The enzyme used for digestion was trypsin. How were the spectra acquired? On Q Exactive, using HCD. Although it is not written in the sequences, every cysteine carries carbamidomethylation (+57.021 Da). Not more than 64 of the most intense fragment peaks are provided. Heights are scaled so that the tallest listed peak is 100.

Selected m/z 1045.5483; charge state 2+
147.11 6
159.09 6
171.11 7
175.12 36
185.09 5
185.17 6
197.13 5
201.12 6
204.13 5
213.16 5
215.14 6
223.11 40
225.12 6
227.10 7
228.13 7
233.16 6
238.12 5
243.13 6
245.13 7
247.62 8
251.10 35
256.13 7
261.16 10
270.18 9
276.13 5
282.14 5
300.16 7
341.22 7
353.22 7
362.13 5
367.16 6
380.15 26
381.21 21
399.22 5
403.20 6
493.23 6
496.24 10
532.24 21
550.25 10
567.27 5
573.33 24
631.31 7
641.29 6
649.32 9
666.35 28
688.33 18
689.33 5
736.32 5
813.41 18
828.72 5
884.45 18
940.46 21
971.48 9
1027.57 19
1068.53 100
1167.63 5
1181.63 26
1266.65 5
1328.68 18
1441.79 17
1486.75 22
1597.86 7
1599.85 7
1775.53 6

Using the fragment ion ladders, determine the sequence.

Precursor m/z = 1045.5483, charge = 2+, neutral mass = 2089.082 Da.

y series, read from the C-terminus, starting from water plus a proton (19.018):
y1 147.11: +128.09 = K
y3 381.21: +234.10 = a gap consistent with A + Y, or F + S, or H + P
y4 496.24: +115.03 = D
y6 666.35: +170.11 = a gap consistent with A + V, or G + L/I
y7 813.41: +147.06 = F
y8 884.45: +71.04 = A
y9 971.48: +87.03 = S
y10 1068.53: +97.05 = P
y11 1181.63: +113.10 = L/I
y12 1328.68: +147.05 = F
y ion 1597.86: +269.18 = a gap consistent with L/I + R
MH+ exceeds the last y ion by 492.23, corresponding to an unresolved gap

Series: b; read from: N-terminus; start: a proton (1.007):
b2 251.10: +250.09 = a gap consistent with S + Y
b3 380.15: +129.05 = E
b4 493.23: +113.08 = L/I
b5 550.25: +57.02 = G
b6 649.32: +99.07 = V

Between the cleavages of b 649.32 and y 1328.68, by the precursor mass: 113.10 = L/I

These steps get as far as [gap 250.09]ELGVLFLPSAF[gap 170.11]D[gap 234.10]K, leaving the gaps open. L stands for leucine or isoleucine, which have the same mass.

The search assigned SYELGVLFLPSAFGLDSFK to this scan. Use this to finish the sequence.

Gap 250.09 -> SY (250.095)
Gap 170.11 -> GL (170.106)
Gap 234.10 -> SF (234.100)
Peptide mass: 2089.077 Da (calculated).

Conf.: 99%
Peak labels:
  147.11 y1
  171.11 LG internal
  185.09 PS internal
  185.17 VL-28 internal
  213.16 VL internal
  215.14 EL-28 internal
  223.11 a2
  225.12 EL-18 internal
  233.16 LF-28 internal
  238.12 PSA-18 internal
  243.13 EL internal
  251.10 b2
  256.13 PSA internal
  261.16 LF internal
  270.18 LGV internal
  276.13 AFG internal
  282.14 ELG-18 internal
  300.16 ELG internal
  362.13 b3-18
  380.15 b3
  381.21 y3
  399.22 ELGV internal
  403.20 PSAF internal
  493.23 b4
  496.24 y4
  532.24 b5-18
  550.25 b5
  631.31 b6-18
  649.32 b6
  666.35 y6
  813.41 y7
  884.45 y8
  971.48 y9
  1068.53 y10
  1181.63 y11
  1328.68 y12
  1597.86 y15